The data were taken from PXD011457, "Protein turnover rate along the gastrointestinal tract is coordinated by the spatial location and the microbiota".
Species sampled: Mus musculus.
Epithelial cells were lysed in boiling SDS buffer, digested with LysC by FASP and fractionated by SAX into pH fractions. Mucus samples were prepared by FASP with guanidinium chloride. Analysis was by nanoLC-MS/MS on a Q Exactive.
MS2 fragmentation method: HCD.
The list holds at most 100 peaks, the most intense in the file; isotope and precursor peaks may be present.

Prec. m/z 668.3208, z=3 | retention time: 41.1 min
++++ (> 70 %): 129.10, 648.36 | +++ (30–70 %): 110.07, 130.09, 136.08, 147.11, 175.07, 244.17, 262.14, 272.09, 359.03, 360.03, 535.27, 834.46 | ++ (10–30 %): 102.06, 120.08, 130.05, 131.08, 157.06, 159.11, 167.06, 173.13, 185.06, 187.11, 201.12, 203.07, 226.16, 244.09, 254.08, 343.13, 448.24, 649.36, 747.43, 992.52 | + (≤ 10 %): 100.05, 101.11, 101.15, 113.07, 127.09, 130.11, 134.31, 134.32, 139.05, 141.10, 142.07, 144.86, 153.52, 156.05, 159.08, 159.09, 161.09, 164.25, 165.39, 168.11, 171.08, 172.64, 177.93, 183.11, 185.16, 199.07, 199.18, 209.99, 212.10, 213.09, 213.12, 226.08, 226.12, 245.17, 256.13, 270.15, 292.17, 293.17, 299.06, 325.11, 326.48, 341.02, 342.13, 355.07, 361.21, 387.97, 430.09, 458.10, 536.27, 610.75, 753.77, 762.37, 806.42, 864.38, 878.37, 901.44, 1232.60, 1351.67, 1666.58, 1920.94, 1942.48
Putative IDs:
* DSSAYKTEEGTSVLSSVDK, probability 0.99
Elemental formula: C83H135N21O36; Theoretical neutral mass: 2001.9379 Da; Intensity explained: 59%; Bond coverage: 11 of 18; Protein's organism: Mus musculus; Order not fixed by the main ion series: D1-S2, S3-K6, T7-E9, G10-T11
What each peak is:
101.11,imm K
102.06,imm E
129.10,y1-H2O
130.09,y1-NH3
130.11,y1-H2O isotope
131.08,int(SA-CO)
136.08,imm Y
147.11,y1
159.08,int(SA)
159.11,int(SV-CO)
173.13,int(LS-CO)
175.07,a2
183.11,int(LS-H2O)
185.06,b2-H2O
187.11,int(SV)
201.12,int(LS)
203.07,b2
262.14,y2
272.09,b3-H2O
292.17,int(YK)
343.13,b4-H2O
361.21,y3
448.24,y4
535.27,y5
536.27,y5 isotope
648.36,y6
649.36,y6 isotope
747.43,y7
834.46,y8
864.38,b8-H2O
992.52,y10
1232.60,y12-H2O
1351.67,y13